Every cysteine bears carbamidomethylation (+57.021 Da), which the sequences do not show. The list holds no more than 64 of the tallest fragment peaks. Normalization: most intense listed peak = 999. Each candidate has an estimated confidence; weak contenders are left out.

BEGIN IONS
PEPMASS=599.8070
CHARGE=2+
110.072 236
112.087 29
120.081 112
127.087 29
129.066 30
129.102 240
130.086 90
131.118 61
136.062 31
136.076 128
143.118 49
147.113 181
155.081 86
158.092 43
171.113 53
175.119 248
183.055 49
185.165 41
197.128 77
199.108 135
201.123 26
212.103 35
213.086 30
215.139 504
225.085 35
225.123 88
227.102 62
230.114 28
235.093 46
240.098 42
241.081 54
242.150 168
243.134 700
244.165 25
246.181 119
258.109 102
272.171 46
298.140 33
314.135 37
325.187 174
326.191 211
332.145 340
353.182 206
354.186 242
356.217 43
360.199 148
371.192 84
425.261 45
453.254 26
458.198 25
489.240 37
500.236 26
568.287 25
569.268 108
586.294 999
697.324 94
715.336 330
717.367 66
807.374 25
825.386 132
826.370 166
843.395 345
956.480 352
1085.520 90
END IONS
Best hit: IEIQEPEANR
How sure: 0.99
PTMs: none
Molecular formula: C50H83N15O19
Calculated monoisotopic mass: 1197.5990 Da
Precursor mass error: +0.4 ppm
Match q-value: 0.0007
Stretches of unproven order: A8-N9
Explained peaks: 112.09 is imm(R-NH3), 158.09 is y1-NH3, 175.12 is y1, 199.11 is internal-EP-CO, 215.14 is a2, 225.12 is b2-H2O, 227.10 is internal-EP, 230.11 is internal-QE-CO, 240.10 is internal-QE-H2O, 242.15 is internal-IQ, 243.13 is b2, 258.11 is internal-QE, 298.14 is internal-PEA, 353.18 is internal-EIQ-H2O, 356.22 is b3, 360.20 is y3, 371.19 is internal-EIQ, 489.24 is y4, 500.24 is internal-EIQE, 568.29 is y5-H2O, 569.27 is y5-NH3, 586.29 is y5, 697.32 is y6-H2O, 715.34 is y6, 825.39 is y7-H2O, 826.37 is y7-NH3, 843.40 is y7, 956.48 is y8, 1085.52 is y9

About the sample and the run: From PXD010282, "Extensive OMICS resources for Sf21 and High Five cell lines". The study covers Spodoptera frugiperda and Trichoplusia ni. The sample: strain: Sf21; material: cells; extract: tryptic peptides, high pH reversed-phase prefractionated; method: MaxQuant Andromeda peak list, HCD FTMS. Protein digestion was performed with trypsin. Note that fragments of known charge are reported as if singly charged.